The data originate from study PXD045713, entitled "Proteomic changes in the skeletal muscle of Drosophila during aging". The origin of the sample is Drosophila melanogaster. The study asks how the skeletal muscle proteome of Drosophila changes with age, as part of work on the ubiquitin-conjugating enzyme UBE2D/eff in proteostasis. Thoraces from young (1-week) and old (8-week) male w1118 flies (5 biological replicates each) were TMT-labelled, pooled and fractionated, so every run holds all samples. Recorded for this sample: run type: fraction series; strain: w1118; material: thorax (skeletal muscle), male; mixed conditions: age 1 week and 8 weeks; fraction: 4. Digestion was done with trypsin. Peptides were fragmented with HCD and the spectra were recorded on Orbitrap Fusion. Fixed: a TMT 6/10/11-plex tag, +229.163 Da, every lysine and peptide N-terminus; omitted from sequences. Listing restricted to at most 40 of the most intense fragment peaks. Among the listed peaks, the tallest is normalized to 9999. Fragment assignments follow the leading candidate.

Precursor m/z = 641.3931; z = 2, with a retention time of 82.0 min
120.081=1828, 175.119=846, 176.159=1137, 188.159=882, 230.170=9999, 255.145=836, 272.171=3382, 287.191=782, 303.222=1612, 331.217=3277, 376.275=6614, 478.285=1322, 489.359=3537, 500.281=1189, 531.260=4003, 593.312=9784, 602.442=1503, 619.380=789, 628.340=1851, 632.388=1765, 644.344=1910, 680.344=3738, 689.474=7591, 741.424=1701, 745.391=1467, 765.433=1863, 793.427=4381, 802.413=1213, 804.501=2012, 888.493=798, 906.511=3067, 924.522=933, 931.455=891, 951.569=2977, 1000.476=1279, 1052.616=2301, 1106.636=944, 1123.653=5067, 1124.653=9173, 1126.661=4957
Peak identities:
120.081 → Imm-F
230.170 → whole tag
303.222 → a1
331.217 → b1
376.275 → y1
478.285 → b2
489.359 → y2
593.312 → b3
602.442 → y3
632.388 → p-H2O(2+)
680.344 → b4
689.474 → y4
765.433 → a5
793.427 → b5
804.501 → y5
888.493 → b6-H2O
906.511 → b6
951.569 → y6
Candidates, best first: {"TFDSLLK": "high, 99%"}
Theoretical neutral mass: 1280.7746 Da; Precursor error: -2.3 ppm; Intensity explained: 59%; Backbone bonds with an ion: 6 of 6; Residues whose order the peaks leave open: none